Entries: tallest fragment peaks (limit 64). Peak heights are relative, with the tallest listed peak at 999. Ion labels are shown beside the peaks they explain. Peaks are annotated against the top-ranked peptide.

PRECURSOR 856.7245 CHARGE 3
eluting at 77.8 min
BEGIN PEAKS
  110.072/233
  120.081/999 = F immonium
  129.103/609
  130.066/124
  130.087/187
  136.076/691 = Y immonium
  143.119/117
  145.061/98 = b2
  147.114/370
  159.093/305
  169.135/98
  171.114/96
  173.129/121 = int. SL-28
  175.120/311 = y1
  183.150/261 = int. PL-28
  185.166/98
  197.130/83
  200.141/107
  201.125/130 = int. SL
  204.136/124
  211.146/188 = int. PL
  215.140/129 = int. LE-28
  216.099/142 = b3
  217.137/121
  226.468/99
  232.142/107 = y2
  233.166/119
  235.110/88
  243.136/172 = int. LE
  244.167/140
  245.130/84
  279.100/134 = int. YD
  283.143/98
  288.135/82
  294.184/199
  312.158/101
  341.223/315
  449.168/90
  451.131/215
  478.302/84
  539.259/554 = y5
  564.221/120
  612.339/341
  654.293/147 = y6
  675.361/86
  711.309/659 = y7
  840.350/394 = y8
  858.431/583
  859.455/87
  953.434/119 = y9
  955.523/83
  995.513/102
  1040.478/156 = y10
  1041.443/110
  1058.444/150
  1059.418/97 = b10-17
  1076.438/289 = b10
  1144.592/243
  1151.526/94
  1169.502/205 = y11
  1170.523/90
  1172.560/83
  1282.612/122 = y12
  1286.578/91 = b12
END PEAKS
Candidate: SGAFGTYDYNPLLESLEGN(deam)SGYGR
ID confidence: 99%
Next best: -
Calculated mass: 2567.1452 Da | Share of listed intensity explained: 49% | Bonds covered: 13 of 23 | Precursor neutral mass: 2567.152 Da | Residues whose order the peaks leave open: S1-G2, F4-N10, P11-L12, S20-Y22

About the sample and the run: Digestion: trypsin. Fragment ions were generated by HCD.